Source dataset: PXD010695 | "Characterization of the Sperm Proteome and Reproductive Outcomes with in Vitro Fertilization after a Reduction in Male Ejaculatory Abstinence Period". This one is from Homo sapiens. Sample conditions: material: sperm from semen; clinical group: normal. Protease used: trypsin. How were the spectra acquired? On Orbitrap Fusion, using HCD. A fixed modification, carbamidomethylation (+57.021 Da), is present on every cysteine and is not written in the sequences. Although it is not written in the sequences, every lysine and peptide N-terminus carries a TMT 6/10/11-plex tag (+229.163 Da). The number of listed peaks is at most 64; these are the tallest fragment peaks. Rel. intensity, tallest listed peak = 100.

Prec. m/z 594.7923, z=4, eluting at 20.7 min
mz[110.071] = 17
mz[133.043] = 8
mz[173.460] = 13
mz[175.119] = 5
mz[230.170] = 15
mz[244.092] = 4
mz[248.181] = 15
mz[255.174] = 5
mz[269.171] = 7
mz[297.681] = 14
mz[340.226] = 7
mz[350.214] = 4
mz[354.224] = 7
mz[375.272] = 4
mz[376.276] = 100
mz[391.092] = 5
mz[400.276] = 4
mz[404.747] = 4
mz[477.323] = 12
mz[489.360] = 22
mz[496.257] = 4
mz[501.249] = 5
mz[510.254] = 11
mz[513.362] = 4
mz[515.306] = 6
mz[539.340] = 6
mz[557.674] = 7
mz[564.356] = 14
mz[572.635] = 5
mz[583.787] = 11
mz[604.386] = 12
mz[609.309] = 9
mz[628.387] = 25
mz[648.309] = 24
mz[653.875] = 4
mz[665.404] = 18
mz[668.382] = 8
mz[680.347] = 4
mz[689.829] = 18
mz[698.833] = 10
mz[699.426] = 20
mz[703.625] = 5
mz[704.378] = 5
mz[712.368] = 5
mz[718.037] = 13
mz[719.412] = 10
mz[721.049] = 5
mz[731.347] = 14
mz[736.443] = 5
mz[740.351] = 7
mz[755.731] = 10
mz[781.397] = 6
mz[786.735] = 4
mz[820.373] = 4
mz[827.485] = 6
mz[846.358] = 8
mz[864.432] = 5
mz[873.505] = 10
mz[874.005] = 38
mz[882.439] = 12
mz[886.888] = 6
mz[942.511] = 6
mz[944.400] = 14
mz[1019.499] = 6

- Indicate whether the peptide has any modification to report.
  No, none to report.

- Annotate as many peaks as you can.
  110.07 imm(H); 133.04 imm(C(cam)); 230.17 cleaved tag; 376.28 y1; 391.09 internal CDD; 489.36 y2; 501.25 b7-H2O 2+; 510.25 b7 2+; 583.79 b8 2+; 604.39 y3; 609.31 b3; 648.31 b9 2+; 680.35 b4; 689.83 b10-H2O 2+; 698.83 b10 2+; 719.41 y4; 740.35 b11-H2O 2+; 781.40 b5; 820.37 b12-H2O 2+; 864.43 b6-H2O; 882.44 b6; 886.89 b13 2+; 944.40 b14 2+; 1019.50 b7

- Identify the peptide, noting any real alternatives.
  TYDATTHFETTCDDIK (prob. 99%)